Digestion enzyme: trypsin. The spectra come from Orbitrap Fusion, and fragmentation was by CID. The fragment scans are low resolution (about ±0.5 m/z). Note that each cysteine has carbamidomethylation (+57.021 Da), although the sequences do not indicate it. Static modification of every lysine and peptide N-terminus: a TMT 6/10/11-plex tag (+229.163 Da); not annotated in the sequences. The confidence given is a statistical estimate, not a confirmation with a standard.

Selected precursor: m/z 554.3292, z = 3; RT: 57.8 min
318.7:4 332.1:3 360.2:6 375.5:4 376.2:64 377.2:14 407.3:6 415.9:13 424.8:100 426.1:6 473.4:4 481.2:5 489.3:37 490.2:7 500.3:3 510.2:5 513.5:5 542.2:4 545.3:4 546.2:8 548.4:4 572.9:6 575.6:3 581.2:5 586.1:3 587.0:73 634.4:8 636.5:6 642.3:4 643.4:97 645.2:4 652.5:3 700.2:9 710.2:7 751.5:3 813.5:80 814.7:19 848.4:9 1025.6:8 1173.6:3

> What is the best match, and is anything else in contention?
PPFELPDFIK (almost certain, 99%)

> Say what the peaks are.
318.7 y3++
376.2 y1
377.2 y1 iso1
415.9 y5-H2O++
424.8 y5++
481.2 y6++
489.3 y2
490.2 y2 iso1
513.5 b7++
546.2 y7++
548.4 precursor-H2O+++
587.0 b8++
634.4 b9-H2O++
636.5 y3
643.4 b9++
700.2 b4
751.5 y4
813.5 b5
814.7 b5 iso1
848.4 y5
1025.6 b7

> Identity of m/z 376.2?
The ion y1 accounts for m/z 376.2: the last residue (K), charge 1+.

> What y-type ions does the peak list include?
y1, y2, y3, y4, y5, y6 and y7.

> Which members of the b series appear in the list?
b4, b5, b7, b8 and b9.